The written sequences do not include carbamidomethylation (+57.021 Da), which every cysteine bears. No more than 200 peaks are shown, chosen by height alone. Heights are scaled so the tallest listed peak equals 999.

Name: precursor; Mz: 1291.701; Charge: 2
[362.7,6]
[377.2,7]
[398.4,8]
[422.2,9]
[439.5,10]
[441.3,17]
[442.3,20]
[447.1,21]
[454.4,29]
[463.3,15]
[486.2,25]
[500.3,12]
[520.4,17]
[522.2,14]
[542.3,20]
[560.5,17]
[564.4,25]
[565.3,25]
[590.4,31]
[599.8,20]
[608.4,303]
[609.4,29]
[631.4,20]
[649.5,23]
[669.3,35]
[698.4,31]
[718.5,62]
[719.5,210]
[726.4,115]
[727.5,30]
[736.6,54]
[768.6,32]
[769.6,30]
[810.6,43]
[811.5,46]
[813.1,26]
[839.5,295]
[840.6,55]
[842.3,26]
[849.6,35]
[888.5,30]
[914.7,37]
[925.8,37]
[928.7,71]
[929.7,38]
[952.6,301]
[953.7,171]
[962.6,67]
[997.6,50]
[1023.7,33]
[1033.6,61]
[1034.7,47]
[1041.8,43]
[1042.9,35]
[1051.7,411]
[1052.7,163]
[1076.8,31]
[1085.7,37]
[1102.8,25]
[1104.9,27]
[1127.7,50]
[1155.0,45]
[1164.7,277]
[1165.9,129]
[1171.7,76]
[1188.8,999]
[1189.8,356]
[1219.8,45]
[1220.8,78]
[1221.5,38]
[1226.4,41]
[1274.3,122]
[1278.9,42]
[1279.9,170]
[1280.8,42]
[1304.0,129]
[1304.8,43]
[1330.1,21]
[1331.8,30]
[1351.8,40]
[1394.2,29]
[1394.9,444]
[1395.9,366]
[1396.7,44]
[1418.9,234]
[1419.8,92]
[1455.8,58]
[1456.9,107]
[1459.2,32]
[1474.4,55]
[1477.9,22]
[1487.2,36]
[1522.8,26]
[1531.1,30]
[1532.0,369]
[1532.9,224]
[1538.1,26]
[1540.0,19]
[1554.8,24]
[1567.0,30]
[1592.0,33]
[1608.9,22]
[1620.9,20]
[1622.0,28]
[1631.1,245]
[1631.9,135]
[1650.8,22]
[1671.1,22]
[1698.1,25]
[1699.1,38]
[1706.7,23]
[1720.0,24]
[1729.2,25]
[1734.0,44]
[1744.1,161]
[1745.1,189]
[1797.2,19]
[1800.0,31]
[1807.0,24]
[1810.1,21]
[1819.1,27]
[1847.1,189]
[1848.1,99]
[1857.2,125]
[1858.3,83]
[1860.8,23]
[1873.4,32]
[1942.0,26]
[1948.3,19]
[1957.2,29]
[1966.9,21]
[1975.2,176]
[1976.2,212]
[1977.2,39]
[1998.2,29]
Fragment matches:
* 398.4 = y3 +QDK[Label:13C(6)15N(2)]
* 608.4 = y5 +PI
* 736.6 = y6 +Q
* 849.6 = y7 +I
* 962.6 = y8 +L
* 1188.8 = y10 +PE
* 1304.0 = y11 +D
* 1418.9 = y12 +D
* 1532.0 = y13 +L
* 1631.1 = y14 +V
* 1744.1 = y15 +L
* 1857.2 = y16 +L
* 997.6 = y17^2 +H
* 1220.8 = y21^2
* 726.4 = b7
* 839.5 = b8 +L
* 952.6 = b9 +L
* 1051.7 = b10 +V
* 1164.7 = b11 +L
* 1279.9 = b12 +D
* 1394.9 = b13 +D
* 1620.9 = b15 +PE
* 1734.0 = b16 +L
* 1847.1 = b17 +I
* 1975.2 = b18 +Q
* 590.4 = y5-H2O
* 718.5 = y6-H2O
* 719.5 = y6-NH3
* 1171.7 = y10-NH3
* 1033.6 = b10-H2O
* 1957.2 = b18-H2O
* 698.4 = a7
* 1023.7 = a10
* 1819.1 = a17
* 609.4 = y5 M+1
* 727.5 = b7 M+1
* 840.6 = b8 M+1
* 953.7 = b9 M+1
* 1052.7 = b10 M+1
* 1165.9 = b11 M+1
* 1189.8 = y10 M+1
* 1280.8 = b12 M+1
* 1304.8 = y11 M+1
* 1395.9 = b13 M+1
* 1419.8 = y12 M+1
* 1532.9 = y13 M+1
* 1631.9 = y14 M+1
* 1745.1 = y15 M+1
* 1848.1 = b17 M+1
* 1858.3 = y16 M+1
Candidate: AAIFDAHLLVLDDPELIQPIQDK[Label:13C(6)15N(2)]
ID confidence: very high
Modifications: a heavy SILAC label on K23 | Chemical formula: C112[13C]6H188N26[15N]2O36 | Calculated monoisotopic mass: 2581.3883 Da | Matched intensity: 74% | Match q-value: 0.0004 | Precursor neutral mass: 2581.387 Da

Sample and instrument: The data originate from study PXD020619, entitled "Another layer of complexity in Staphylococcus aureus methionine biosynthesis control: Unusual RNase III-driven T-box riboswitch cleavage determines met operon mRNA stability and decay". This one is from Staphylococcus aureus subsp. aureus str. Newman. Recorded for this sample: strain: Newman; material: cells; medium: chemically defined medium without methionine; treatment: methionine addition after methionine deprivation; dose: 10 mM methionine. The proteins had been digested by trypsin. MS2 resolution: low (0.5 m/z tolerance).